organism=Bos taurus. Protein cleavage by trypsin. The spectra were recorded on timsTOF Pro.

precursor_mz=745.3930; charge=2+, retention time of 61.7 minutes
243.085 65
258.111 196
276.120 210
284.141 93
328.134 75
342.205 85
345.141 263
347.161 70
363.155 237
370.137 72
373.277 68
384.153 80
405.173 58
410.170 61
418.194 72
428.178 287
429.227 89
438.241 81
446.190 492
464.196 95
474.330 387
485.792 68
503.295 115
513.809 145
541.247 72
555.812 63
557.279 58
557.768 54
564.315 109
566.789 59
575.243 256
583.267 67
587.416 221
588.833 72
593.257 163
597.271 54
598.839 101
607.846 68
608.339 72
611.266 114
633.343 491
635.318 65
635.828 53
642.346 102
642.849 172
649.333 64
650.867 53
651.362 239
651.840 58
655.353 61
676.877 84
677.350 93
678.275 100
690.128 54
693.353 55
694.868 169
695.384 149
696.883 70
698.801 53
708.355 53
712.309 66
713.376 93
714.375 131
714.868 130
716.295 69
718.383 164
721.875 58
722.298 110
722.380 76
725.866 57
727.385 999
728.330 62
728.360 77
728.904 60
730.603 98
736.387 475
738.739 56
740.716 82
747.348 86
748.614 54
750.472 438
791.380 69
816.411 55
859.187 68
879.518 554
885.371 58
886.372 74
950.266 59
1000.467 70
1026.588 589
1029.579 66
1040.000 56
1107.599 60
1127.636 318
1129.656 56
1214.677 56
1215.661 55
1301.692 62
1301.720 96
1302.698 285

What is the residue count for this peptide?
13 residues.

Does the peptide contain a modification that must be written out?
Reportable modification: yes; deamidation on Q7.

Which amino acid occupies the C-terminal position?
It is lysine (K).

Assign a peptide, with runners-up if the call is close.
- TSSSTFQ(+0.98)YITLLK (secure)

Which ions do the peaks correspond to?
mz,ion
373.277,y3
474.330,y4
587.416,y5
750.472,y6
879.518,y7
1026.588,y8
1127.636,y9
564.315,y9 2+
1214.677,y10
607.846,y10 2+
1301.692,y11
651.362,y11 2+
694.868,y12 2+
276.120,b3
363.155,b4
464.196,b5
611.266,b6
555.812,y9-NH3 2+
598.839,y10-H2O 2+
642.346,y11-H2O 2+
642.849,y11-NH3 2+
258.111,b3-H2O
345.141,b4-H2O
446.190,b5-H2O
593.257,b6-H2O
722.298,b7-H2O
885.371,b8-H2O
736.387,precursor-H2O 2+

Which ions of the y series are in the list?
y3, y4, y5, y6, y7, y8, y9, y10, y11 and y12.

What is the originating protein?
Fibrinogen beta chain (FGB, P02676), residues 117 to 129.

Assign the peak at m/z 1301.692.
For m/z 1301.692, the assignment is y11: the last 11 residues (SSTFQYITLLK), charge 1+.